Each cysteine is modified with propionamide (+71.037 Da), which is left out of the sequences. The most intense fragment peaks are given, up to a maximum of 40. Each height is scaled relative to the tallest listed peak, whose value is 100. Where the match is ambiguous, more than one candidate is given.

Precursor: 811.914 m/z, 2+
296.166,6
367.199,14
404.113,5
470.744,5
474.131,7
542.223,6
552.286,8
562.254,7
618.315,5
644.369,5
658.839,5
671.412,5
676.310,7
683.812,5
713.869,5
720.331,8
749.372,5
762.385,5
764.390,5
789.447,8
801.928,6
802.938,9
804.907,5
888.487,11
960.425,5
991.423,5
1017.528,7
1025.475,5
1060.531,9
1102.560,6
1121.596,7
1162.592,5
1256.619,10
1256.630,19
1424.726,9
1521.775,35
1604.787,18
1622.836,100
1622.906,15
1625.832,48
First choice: TPPAPGPPSFEEQLR
Confidence in the match: 0.90
Mods: none
Chemical formula: C73H111N19O23
Calculated mass: 1621.8100 Da
From protein: Ankyrin repeat domain-containing protein 13D (ANKRD13D, Q6ZTN6)
Residues whose order the peaks leave open: P5-G6, P7-R15
Ion assignments: 1521.775 (y14) | 1256.630 (y11) | 367.199 (b4) | 1424.726 (y13) | 1102.560 (y9) | 296.166 (b3)

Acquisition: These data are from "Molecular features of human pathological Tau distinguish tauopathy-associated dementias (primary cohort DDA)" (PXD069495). Sample organism: Homo sapiens. Conditions of this sample: material: cerebral cortex; clinical group: chronic traumatic encephalopathy; extract: sarkosyl-insoluble fraction. Digestion was done with trypsin. Measurements were performed with timsTOF Pro as the instrument.